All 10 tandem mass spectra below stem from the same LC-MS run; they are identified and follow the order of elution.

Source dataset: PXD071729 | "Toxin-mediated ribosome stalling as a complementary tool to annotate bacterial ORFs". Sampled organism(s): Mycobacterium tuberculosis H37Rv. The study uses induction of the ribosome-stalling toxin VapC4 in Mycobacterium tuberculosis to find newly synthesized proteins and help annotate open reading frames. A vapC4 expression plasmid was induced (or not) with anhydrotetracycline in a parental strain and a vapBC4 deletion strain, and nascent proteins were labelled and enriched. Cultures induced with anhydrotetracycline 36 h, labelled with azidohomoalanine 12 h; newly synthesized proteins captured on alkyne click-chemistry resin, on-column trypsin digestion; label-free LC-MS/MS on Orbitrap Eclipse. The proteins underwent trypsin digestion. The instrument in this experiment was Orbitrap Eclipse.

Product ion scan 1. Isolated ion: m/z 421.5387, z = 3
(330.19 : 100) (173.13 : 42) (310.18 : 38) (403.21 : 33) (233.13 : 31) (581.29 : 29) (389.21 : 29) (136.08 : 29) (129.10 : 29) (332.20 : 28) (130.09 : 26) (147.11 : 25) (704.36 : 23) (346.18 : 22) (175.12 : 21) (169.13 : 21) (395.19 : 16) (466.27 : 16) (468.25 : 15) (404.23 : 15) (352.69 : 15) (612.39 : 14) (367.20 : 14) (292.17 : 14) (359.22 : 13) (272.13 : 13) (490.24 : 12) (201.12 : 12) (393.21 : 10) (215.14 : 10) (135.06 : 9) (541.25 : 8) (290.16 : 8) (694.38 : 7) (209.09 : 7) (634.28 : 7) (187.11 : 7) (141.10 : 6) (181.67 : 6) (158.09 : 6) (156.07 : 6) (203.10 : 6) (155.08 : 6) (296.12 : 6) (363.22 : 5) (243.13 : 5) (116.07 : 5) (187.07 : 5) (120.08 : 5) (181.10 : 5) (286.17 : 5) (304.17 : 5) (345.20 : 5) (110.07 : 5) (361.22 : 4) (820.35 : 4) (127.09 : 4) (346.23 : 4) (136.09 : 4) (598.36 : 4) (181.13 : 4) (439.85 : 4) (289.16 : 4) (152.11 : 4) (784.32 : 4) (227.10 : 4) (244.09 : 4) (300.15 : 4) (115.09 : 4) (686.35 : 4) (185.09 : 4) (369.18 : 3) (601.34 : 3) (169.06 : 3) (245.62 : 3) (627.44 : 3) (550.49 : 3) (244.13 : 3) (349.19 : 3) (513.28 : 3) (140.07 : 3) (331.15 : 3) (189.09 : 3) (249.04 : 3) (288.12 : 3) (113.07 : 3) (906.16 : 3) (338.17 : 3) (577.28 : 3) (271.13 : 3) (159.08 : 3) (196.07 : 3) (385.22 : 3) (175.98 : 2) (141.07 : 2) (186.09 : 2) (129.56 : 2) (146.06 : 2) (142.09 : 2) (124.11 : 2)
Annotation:
- 173.13: a2
- 403.21: y5
- 346.18: y4
- 175.12: y1
- 490.24: y6
- 201.12: b2
- 634.28: y8
- 158.09: y1-NH3
- 820.35: y10
- 289.16: y3
- 245.62: y6++
- 577.28: y7
Match: SLLEGEGSSGGGGR
Chance of being right: 0.99
Runners-up: none
Modifications: none; Elemental formula: C49H83N17O22; Order taken from the database: S1-L2, L3-E4, G5-E6

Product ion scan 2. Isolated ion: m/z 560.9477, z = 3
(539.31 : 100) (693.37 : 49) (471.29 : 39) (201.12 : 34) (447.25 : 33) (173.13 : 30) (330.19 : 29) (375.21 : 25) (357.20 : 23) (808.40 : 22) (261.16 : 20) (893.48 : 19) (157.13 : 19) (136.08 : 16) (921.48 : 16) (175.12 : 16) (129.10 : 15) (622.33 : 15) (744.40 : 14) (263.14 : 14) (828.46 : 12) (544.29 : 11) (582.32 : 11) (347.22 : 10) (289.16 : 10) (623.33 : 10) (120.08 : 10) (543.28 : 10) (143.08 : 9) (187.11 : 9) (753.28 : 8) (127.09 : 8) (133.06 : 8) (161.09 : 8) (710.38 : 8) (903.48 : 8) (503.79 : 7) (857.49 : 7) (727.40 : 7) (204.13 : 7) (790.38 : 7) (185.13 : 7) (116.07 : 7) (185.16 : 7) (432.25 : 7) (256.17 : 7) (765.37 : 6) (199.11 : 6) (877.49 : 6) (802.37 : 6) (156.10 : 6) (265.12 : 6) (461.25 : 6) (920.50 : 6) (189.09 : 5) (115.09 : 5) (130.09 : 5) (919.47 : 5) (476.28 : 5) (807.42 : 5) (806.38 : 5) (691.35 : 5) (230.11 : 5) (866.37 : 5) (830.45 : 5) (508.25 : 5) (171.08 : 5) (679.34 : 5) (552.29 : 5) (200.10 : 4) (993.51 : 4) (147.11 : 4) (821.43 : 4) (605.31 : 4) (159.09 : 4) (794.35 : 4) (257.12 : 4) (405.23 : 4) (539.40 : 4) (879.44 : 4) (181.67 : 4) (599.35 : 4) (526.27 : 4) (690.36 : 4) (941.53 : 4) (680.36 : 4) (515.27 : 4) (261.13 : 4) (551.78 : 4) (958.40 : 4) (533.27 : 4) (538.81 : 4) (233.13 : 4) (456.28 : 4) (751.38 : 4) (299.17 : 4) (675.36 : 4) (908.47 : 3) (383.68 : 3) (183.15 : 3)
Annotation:
- 471.29: y5
- 261.16: y3
- 136.08: Imm-Y
- 129.10: y1-H2O
- 828.46: y8
- 582.32: y6-NH3
- 187.11: y2-NH3
- 161.09: a2
- 710.38: y7-NH3
- 727.40: y7
- 204.13: y2
- 189.09: b2
- 130.09: y1-NH3
- 171.08: b2-H2O
- 147.11: y1
- 599.35: y6
- 941.53: y9
Match: STGPYSM(ox)ITQQPLGGK
Chance of being right: 0.99
Runners-up: none
Modifications: oxidation on M7; Elemental formula: C72H117N19O25S; Order taken from the database: S1-T2, G3-M7, P12-L13

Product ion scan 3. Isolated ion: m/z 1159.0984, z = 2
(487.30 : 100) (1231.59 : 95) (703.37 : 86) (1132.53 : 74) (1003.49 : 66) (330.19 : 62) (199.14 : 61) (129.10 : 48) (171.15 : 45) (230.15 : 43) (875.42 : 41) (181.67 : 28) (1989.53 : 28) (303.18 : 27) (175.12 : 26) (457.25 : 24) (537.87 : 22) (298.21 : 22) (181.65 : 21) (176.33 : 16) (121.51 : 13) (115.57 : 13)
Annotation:
- 487.30: y5
- 1231.59: y13
- 703.37: y7
- 1132.53: y12
- 1003.49: y11
- 199.14: b2
- 171.15: a2
- 230.15: internal TK
- 875.42: y9
- 303.18: y3
- 175.12: y1
- 298.21: b3
Match: VVVTKDETTIVEGAGDTDAIAGR
Chance of being right: 0.90
Runners-up: none
Modifications: none; Elemental formula: C97H165N27O38; Order taken from the database: T4-I10, G13-A14, G15-D16, T17-D18, A19-I20, A21-G22

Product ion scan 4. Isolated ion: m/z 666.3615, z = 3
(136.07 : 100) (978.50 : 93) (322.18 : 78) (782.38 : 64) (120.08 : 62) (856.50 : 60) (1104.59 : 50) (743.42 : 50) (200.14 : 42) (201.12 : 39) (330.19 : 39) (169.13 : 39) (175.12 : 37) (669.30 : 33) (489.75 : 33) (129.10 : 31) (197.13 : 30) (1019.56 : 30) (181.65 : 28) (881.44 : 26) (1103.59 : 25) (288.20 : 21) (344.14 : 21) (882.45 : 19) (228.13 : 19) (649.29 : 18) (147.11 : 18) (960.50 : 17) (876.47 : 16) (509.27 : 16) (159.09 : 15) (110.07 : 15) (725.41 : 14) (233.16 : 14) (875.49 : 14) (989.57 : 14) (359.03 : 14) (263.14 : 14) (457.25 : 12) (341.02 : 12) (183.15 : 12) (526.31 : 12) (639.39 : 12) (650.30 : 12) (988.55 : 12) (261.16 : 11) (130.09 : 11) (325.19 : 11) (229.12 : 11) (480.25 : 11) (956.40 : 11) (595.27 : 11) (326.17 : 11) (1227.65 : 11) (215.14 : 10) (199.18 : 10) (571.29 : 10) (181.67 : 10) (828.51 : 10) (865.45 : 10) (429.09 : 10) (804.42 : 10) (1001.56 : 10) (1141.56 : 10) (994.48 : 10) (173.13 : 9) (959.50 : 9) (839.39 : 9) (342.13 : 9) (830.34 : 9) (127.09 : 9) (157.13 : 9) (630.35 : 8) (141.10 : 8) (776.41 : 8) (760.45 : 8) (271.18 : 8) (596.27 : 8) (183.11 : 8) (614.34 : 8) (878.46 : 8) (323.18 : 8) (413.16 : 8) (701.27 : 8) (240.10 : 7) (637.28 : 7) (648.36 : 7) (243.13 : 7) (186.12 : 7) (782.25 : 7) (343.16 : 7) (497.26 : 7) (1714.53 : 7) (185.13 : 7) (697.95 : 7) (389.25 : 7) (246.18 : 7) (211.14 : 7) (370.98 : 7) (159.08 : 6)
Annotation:
- 136.07: Imm-Y
- 978.50: y9
- 782.38: y7
- 120.08: Imm-F
- 856.50: b8
- 743.42: b7
- 669.30: y6
- 489.75: y9++
- 129.10: y1-H2O
- 1019.56: b9
- 881.44: y8
- 147.11: y1
- 960.50: y9-H2O
- 509.27: y5
- 725.41: b7-H2O
- 130.09: y1-NH3
- 571.29: y10++
- 828.51: a8
- 1001.56: b9-H2O
- 1141.56: y10
- 183.11: y3++
Match: KLTIASEIYPVLC(cam)GSAFK
Chance of being right: 0.98
Runners-up: none
Modifications: carbamidomethylation on C13; Elemental formula: C92H149N21O26S; Order taken from the database: K1-E7, G14-S15, A16-F17

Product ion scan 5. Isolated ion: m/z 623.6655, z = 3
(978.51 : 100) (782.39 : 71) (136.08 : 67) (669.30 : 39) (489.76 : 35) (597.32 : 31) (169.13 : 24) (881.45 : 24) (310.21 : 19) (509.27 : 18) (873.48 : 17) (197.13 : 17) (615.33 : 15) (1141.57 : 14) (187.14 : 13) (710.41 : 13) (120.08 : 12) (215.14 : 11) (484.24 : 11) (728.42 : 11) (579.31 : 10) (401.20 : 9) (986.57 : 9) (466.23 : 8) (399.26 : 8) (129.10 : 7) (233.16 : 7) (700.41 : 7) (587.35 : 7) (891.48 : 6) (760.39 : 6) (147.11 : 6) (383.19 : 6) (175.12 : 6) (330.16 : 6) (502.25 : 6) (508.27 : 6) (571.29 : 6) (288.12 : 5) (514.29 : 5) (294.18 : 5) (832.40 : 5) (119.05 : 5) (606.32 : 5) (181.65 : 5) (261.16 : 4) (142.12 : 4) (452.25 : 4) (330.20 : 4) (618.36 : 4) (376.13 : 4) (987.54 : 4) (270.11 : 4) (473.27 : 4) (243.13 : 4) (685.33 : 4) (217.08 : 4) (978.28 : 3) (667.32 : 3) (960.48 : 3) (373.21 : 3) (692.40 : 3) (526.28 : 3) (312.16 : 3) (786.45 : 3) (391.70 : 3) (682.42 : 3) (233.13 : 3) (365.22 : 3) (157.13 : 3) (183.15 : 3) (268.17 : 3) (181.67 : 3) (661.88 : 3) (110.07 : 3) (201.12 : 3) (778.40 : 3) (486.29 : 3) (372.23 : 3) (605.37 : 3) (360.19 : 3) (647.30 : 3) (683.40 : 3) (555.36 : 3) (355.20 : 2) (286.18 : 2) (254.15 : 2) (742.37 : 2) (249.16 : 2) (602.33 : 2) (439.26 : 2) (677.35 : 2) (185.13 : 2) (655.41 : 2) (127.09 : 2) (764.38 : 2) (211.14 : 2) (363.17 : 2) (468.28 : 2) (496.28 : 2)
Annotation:
- 978.51: y9
- 782.39: y7
- 136.08: Imm-Y
- 669.30: y6
- 489.76: y9++
- 597.32: b6-H2O
- 881.45: y8
- 310.21: b3-H2O
- 509.27: y5
- 873.48: b8-H2O
- 197.13: b2-H2O
- 615.33: b6
- 1141.57: y10
- 187.14: a2
- 710.41: b7-H2O
- 120.08: Imm-F
- 215.14: b2
- 728.42: b7
- 401.20: internal IASE
- 399.26: b4
- 129.10: y1-H2O
- 891.48: b8
- 147.11: y1
- 330.16: internal SEI
- 571.29: y10++
- 288.12: internal ASE
- 294.18: y2
- 452.25: y4
- 376.13: internal C(cam)GSA
- 270.11: internal ASE-H2O
- 473.27: internal IYPV
- 243.13: internal EI
- 217.08: internal SE
- 373.21: internal TIAS
- 312.16: internal SEI-H2O
- 391.70: y7++
- 365.22: y3
- 157.13: internal IA-CO
- 268.17: internal TIA-H2O
- 486.29: b5
- 360.19: internal YPV
- 286.18: internal TIA
- 185.13: internal IA
- 764.38: y7-H2O
- 468.28: b5-H2O
Match: LTIASEIYPVLC(cam)GSAFK
Chance of being right: 0.99
Runners-up: none
Modifications: carbamidomethylation on C12; Elemental formula: C86H137N19O25S; Order taken from the database: L1-T2, I3-A4

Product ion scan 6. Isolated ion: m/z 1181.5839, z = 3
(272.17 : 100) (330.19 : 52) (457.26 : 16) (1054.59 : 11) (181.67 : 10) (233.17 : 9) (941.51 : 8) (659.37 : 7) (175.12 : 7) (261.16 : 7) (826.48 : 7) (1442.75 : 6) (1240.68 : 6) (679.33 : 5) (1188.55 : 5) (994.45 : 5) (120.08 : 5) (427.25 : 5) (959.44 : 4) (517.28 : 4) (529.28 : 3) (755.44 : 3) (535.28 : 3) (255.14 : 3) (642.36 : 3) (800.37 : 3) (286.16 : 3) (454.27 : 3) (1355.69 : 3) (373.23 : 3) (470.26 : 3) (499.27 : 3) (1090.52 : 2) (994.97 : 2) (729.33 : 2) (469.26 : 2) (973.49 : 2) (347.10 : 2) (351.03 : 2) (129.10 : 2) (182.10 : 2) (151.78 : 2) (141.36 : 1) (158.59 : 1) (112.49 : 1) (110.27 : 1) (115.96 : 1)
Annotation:
- 272.17: y2
- 1054.59: y10
- 233.17: a2
- 941.51: y9
- 175.12: y1
- 261.16: b2
- 826.48: y8
- 1442.75: y14
- 1240.68: y12
- 1188.55: b11
- 120.08: Imm-F
- 529.28: y5
- 755.44: y7
- 255.14: y2-NH3
- 642.36: y6
- 454.27: internal PDKI
- 347.10: internal C(cam)DA
Match: LFTSESVTEGHPDKIC(cam)DAISDSVLDALLAADPR
Chance of being right: 0.90
Runners-up: none
Modifications: carbamidomethylation on C16; Elemental formula: C152H244N40O55S; Order taken from the database: L1-F2, T3-H11, P12-I19, S20-D21, S22-V23, A29-D31

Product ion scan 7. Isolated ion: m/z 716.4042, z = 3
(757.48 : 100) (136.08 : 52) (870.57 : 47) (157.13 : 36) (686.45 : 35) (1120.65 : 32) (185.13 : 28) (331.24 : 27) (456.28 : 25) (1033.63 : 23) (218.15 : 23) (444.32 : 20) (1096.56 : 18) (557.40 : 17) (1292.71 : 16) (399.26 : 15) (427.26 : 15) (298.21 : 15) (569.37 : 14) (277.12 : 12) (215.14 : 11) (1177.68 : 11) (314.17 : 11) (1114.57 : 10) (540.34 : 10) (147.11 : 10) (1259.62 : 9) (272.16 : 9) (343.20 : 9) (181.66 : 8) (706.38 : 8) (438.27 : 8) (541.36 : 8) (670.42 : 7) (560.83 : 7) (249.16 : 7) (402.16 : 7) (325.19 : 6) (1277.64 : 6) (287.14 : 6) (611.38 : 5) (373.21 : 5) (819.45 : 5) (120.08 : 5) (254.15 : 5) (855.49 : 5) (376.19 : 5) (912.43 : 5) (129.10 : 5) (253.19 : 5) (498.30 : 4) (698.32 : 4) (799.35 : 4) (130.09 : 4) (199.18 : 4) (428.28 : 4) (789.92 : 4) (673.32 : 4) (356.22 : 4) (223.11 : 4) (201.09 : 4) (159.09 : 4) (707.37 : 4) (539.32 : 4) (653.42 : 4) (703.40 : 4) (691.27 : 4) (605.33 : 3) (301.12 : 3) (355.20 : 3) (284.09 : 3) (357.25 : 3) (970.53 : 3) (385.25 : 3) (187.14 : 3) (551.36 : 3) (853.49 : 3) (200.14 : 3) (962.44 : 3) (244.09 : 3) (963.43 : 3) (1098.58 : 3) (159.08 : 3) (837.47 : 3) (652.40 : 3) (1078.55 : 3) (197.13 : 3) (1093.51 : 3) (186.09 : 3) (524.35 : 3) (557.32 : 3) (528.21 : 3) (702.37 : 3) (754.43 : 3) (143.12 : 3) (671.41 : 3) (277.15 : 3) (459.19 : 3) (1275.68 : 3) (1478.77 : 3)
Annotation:
- 757.48: y7
- 136.08: Imm-Y
- 870.57: y8
- 157.13: a2
- 686.45: y6
- 1120.65: y10
- 185.13: b2
- 331.24: y3
- 456.28: b5
- 1033.63: y9
- 218.15: y2
- 444.32: y4
- 1096.56: b12-H2O
- 557.40: y5
- 1292.71: y12
- 399.26: b4
- 427.26: internal LAEL
- 298.21: b3
- 569.37: b6
- 215.14: internal IT
- 1177.68: y11
- 314.17: internal LAE
- 1114.57: b12
- 147.11: y1
- 1259.62: b13-H2O
- 272.16: internal ITG
- 438.27: b5-H2O
- 670.42: b7
- 560.83: y10++
- 402.16: internal TGQD
- 1277.64: b13
- 287.14: internal TGQ
- 373.21: internal TGIT
- 254.15: internal ITG-H2O
- 855.49: b9
- 129.10: y1-H2O
- 130.09: y1-NH3
- 789.92: y15++
- 356.22: internal ELL
- 201.09: internal AE
- 301.12: internal GQD
- 970.53: b10
- 187.14: internal IT-CO
- 551.36: b6-H2O
- 200.14: y2-H2O
- 244.09: internal QD
- 159.08: internal TG
- 652.40: b7-H2O
- 197.13: internal IT-H2O
- 186.09: internal GQ
- 702.37: y13-NH3++
- 1275.68: y12-NH3
Match: ALITGITGQDGSYLAELLLAK
Chance of being right: 0.99
Runners-up: none
Modifications: none; Elemental formula: C97H163N23O31; Order taken from the database: A1-L2, G8-Q9

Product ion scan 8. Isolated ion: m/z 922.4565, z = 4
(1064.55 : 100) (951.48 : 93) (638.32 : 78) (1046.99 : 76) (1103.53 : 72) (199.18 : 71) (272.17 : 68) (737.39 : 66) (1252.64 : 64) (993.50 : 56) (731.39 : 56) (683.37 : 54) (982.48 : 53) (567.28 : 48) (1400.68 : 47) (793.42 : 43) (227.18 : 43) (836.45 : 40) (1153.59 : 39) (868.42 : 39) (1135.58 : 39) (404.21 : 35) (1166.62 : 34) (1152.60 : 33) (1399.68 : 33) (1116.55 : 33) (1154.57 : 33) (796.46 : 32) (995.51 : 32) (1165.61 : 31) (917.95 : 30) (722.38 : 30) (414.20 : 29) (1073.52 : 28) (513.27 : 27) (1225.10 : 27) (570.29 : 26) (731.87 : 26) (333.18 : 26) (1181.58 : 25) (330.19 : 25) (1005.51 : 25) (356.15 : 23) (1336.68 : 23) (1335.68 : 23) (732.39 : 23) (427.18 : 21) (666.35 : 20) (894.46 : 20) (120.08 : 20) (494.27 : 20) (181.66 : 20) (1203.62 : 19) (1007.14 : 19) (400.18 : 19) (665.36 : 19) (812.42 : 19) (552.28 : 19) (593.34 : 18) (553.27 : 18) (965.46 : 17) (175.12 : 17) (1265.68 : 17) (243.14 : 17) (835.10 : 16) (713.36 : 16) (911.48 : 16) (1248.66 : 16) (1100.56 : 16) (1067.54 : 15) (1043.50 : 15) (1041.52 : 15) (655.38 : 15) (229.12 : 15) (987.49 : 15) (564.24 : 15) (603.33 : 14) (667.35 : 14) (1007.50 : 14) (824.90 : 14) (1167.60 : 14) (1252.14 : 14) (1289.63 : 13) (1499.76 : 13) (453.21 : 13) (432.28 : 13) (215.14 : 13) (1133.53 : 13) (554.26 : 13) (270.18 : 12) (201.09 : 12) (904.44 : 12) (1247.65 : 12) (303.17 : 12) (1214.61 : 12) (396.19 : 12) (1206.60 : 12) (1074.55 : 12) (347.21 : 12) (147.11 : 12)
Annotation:
- 199.18: a2
- 731.39: y7
- 227.18: b2
- 995.51: y9
- 1073.52: y30+++
- 894.46: y8
- 120.08: Imm-F
- 1043.50: y20++
- 432.28: y4
- 147.11: y1
Match: LIIETVDEFAEEVLRPAAHDADDAATYPSDLTAK
Chance of being right: 0.90
Runners-up: none
Modifications: none; Elemental formula: C162H252N40O58; Order taken from the database: I3-E4, T5-L14, R15-A25, P28-D30, L31-A33
Probably mixed in: LDGQVGIIGNGAGLVM(ox)STLDVVAYAGEK, charge 3, m/z 921.81; its peaks: b2 229.12, y3 333.18, y4 404.21, b4 414.20, b5 513.27, y5 567.28, b6 570.29, y6 638.32, b7 683.37, y7 737.39, b8 796.46, y8 836.45, y9 951.48, b13 1152.60, y11 1165.61, y12 1252.64, b14 1265.68, y13 1399.68

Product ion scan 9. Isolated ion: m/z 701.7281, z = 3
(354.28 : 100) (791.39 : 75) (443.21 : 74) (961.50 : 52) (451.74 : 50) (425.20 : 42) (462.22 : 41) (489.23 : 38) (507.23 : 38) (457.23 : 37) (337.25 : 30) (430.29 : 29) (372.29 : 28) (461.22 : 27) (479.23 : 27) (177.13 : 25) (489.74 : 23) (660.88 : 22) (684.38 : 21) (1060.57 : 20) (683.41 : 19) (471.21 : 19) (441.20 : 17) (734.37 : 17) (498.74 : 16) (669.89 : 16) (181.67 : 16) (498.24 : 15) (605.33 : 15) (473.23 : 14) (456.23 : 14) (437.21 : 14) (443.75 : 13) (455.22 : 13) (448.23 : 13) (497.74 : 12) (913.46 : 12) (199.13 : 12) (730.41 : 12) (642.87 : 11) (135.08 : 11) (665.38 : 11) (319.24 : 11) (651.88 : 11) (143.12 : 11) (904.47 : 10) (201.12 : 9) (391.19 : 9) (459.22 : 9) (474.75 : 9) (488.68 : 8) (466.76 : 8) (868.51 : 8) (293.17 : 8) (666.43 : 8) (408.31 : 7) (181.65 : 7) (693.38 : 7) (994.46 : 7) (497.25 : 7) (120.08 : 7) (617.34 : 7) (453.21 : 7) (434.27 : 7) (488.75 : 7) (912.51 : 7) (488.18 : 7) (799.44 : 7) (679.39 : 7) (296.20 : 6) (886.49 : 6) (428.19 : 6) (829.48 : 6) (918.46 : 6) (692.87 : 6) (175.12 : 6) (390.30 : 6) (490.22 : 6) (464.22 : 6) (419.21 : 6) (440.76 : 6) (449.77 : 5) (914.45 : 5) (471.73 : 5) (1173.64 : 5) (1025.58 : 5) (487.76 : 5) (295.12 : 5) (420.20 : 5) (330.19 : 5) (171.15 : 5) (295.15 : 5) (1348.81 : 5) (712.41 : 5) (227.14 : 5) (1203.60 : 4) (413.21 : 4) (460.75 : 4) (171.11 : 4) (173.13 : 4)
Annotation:
- 791.39: y7
- 961.50: y9
- 1060.57: y10
- 734.37: y6
- 605.33: y5
- 904.47: y8
- 201.12: b2
- 391.19: y3
- 120.08: Imm-F
- 912.51: b9-H2O
- 799.44: b8-H2O
- 296.20: b3-H2O
- 886.49: y17-H2O++
- 175.12: y1
- 1173.64: y11
- 173.13: a2
Match: LSIPFTTGLLVGIGETLSER
Chance of being right: 0.99
Runners-up: none
Modifications: none; Elemental formula: C95H159N23O30; Order taken from the database: L1-S2, I3-L9, T16-L17, S18-E19

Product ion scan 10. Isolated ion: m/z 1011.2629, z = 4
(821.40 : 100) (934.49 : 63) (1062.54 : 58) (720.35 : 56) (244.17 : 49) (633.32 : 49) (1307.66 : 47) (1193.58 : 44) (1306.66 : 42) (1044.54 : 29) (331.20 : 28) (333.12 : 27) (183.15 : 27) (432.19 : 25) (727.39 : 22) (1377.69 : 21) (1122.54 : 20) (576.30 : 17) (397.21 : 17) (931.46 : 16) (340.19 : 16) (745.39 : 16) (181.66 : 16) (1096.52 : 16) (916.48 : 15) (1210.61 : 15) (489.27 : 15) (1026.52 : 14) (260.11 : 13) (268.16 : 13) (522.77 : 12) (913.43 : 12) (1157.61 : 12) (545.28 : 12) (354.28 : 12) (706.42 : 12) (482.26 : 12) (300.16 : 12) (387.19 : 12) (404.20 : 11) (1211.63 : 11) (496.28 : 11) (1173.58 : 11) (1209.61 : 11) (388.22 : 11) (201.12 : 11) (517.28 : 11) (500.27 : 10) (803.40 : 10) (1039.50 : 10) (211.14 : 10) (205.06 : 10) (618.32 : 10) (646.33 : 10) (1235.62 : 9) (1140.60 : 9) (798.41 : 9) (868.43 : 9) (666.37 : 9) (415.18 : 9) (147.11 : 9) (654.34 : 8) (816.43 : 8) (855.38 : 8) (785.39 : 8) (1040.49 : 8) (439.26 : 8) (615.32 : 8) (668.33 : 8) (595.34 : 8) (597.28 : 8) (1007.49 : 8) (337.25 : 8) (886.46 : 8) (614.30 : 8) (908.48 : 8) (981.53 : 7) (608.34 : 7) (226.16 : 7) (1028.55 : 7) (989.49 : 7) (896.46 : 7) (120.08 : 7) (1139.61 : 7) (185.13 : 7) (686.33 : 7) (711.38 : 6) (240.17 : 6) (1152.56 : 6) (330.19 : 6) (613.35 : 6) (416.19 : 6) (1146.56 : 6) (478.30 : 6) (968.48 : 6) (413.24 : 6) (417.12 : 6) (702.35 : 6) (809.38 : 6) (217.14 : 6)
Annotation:
- 821.40: y9
- 934.49: y10
- 1062.54: y11
- 720.35: y8
- 244.17: y2
- 633.32: y7
- 1307.66: y13 iso1
- 1193.58: y12
- 1306.66: y13
- 1044.54: b10
- 331.20: y3
- 333.12: b3
- 183.15: internal PI-CO
- 432.19: b4
- 727.39: b7-H2O
- 1377.69: y14
- 576.30: y6
- 397.21: internal GPIE
- 931.46: b9
- 340.19: internal PIE
- 745.39: b7
- 916.48: y10-H2O
- 489.27: y5
- 260.11: internal MQ
- 268.16: internal PIG
- 522.77: y11-H2O++
- 545.28: b5
- 300.16: internal ADL
- 387.19: internal TVAD
- 404.20: a4
- 1211.63: b12-NH3
- 496.28: internal PIEVG
- 388.22: y4
- 201.12: internal TV
- 517.28: a5
- 211.14: internal PI
- 205.06: b2
- 618.32: a6
- 646.33: b6
- 1140.60: b11-NH3
- 798.41: b8-H2O
- 147.11: y1
- 816.43: b8
- 439.26: internal PIEV
- 615.32: y7-H2O
- 226.16: y2-H2O
- 1139.61: b11-H2O
- 185.13: internal LA
- 413.24: internal ADLL
- 417.12: internal GEDD
- 702.35: y8-H2O
Match: GM(ox)QVLTVADLLASDPIGPIEVGEDDLALMQLTSGSTGSPK
Chance of being right: 0.99
Runners-up: none
Modifications: oxidation on M2; Elemental formula: C173H289N43O63S2; Order taken from the database: G1-M2, L11-L26